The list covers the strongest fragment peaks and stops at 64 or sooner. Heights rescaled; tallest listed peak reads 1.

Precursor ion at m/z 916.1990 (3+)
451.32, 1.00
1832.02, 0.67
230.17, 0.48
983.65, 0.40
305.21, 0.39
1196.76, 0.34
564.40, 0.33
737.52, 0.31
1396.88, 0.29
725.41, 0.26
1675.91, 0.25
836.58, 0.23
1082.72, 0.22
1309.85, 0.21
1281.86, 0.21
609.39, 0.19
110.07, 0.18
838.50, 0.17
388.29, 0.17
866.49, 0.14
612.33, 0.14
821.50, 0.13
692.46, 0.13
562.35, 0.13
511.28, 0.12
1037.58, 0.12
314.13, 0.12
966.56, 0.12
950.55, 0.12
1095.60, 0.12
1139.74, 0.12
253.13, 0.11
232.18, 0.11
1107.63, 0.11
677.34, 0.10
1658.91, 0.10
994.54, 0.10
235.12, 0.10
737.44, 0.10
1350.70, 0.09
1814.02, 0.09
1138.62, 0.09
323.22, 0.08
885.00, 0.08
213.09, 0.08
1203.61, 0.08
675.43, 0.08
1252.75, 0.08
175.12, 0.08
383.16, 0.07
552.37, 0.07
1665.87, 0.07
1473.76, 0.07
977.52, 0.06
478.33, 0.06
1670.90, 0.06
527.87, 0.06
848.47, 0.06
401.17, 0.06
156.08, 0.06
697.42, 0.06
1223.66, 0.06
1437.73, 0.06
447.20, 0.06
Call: [TMTpro]-K[TMTpro]VFVGGLSPDTSEEQIK[TMTpro] [almost certain, 99%]
Modifications: a TMTpro tag on the N-terminus, a TMTpro tag on K1 and a TMTpro tag on K17; Molecular formula: C105[13C]21H207N23[15N]6O37; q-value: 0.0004; Protein: Heterogeneous nuclear ribonucleoprotein D-like (Hnrnpdl, Q9Z130); Organism: Mus musculus; Order not fixed by the main ion series: P9-D10
Fragment ions: 451.32 is y1 | 983.65 is b3 | 305.21 is cleaved tag | 1196.76 is b6 | 564.40 is y2 | 737.52 is b1 | 1396.88 is b8 | 836.58 is b2 | 1082.72 is b4 | 1309.85 is b7 | 1281.86 is a7 | 821.50 is y4 | 692.46 is y3 | 1037.58 is y6 | 314.13 is internal PDT | 950.55 is y5 | 1139.74 is b5 | 1350.70 is y9 | 1138.62 is y7 | 213.09 is internal PD | 675.43 is y3-17 | 401.17 is internal SPDT | 1437.73 is y10

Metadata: Taxonomy: Mus musculus. Sample details: strain: C57BL/6J; genotype: wild type; mixed in run: ages 6, 15, 24 and 30 months. Enzyme: trypsin. Data acquired on Orbitrap Fusion Lumos.